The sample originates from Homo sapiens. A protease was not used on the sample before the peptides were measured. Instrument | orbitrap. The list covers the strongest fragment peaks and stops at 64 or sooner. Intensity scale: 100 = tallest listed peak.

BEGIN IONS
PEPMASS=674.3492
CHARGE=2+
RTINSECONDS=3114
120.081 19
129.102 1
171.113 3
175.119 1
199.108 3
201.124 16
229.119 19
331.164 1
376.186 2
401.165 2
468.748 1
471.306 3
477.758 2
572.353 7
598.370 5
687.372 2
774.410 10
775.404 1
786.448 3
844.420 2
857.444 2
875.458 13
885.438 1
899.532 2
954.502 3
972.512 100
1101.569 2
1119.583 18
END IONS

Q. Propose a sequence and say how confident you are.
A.
- DLFPTSDTPRAK - 99%

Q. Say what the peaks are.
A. 471.306 (y4); 572.353 (y5); 687.372 (y6); 774.410 (y7); 875.458 (y8); 972.512 (y9); 1119.583 (y10); 229.119 (b2); 376.186 (b3); 129.102 (y1-H2O); 857.444 (y8-H2O); 954.502 (y9-H2O); 477.758 (y9-H2O++); 1101.569 (y10-H2O); 201.124 (a2); 171.113 (internal-PT-CO); 199.108 (internal-PT); 401.165 (internal-PTSD); 120.081 (immonium F)

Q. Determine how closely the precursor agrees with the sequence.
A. By calculation the m/z is 674.3488, which means an error of +0.6 ppm.

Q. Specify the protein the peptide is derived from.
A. RNA polymerase II-associated protein 3 (RPAP3, Q9H6T3), residues 484 to 495.

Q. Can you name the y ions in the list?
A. y4, y5, y6, y7, y8, y9 and y10.